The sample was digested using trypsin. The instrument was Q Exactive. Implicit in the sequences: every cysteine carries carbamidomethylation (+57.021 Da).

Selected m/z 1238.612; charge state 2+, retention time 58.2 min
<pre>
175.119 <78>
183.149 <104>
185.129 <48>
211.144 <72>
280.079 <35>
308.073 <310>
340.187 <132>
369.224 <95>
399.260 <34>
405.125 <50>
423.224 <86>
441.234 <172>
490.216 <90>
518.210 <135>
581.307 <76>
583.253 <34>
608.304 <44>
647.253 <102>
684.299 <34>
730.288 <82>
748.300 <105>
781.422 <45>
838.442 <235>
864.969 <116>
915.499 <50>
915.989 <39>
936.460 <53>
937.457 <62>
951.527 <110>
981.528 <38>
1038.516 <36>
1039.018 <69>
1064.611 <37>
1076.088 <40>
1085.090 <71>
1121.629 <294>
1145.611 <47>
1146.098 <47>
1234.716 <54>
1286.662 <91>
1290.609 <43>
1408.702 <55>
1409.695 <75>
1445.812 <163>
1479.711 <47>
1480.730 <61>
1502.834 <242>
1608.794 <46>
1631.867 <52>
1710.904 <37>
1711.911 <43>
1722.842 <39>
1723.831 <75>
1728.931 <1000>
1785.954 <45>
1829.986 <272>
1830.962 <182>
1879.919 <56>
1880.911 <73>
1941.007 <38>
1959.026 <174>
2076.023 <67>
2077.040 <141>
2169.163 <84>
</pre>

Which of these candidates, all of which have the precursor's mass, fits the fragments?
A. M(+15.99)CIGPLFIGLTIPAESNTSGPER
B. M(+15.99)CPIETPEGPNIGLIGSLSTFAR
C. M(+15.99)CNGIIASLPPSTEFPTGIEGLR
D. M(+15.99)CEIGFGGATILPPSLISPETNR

B, peptide M(+15.99)CPIETPEGPNIGLIGSLSTFAR. Ion types: b and y; matched: 5 for A, 23 for B, 4 for C and 4 for D.

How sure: almost certain
Annotation:
175.119 → y1
581.307 → y5
781.422 → y7
838.442 → y8
951.527 → y9
1064.611 → y10
1121.629 → y11
1234.716 → y12
1445.812 → y14
1502.834 → y15
1631.867 → y16
1728.931 → y17
864.969 → y17^2
1829.986 → y18
915.499 → y18^2
1959.026 → y19
2169.163 → y21
1085.090 → y21^2
308.073 → b2
405.125 → b3
518.210 → b4
647.253 → b5
748.300 → b6
1710.904 → y17-18
1711.911 → y17-17
1941.007 → y19-18
583.253 → b5-64
684.299 → b6-64
730.288 → b6-18
280.079 → a2
490.216 → a4
183.149 → internal-PI-28
211.144 → internal-PI
340.187 → internal-PIE
441.234 → internal-PIET
608.304 → internal-PEGPNI